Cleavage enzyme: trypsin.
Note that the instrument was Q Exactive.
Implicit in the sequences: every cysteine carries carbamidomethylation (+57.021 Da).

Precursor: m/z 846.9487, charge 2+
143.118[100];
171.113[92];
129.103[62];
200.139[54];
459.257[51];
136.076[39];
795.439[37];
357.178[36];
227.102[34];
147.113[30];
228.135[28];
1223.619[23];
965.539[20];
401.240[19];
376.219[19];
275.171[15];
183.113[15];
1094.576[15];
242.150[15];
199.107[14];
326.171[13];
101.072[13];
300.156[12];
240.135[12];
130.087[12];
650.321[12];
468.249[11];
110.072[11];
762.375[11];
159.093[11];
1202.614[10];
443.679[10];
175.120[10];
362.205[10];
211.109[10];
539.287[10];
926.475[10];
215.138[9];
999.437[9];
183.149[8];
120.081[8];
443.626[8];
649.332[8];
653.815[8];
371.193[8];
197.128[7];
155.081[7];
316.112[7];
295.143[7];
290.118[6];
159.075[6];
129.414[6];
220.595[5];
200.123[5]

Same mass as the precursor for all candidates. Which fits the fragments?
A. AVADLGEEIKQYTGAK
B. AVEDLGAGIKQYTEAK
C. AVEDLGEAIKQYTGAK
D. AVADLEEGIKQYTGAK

Best fit: D

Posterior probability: 0.99
Assignments: 101.07 Q immonium; 129.10 y1-H2O; 130.09 y1-NH3; 136.08 Y immonium; 143.12 a2; 147.11 y1; 159.08 int. TG; 171.11 b2; 200.14 y2-H2O; 242.15 b3; 275.17 y3; 300.16 int. ADL; 316.11 int. EEG; 357.18 b4; 376.22 y4; 539.29 y5; 649.33 y6-H2O; 650.32 y6-NH3; 795.44 y7; 965.54 y9; 1094.58 y10; 1223.62 y11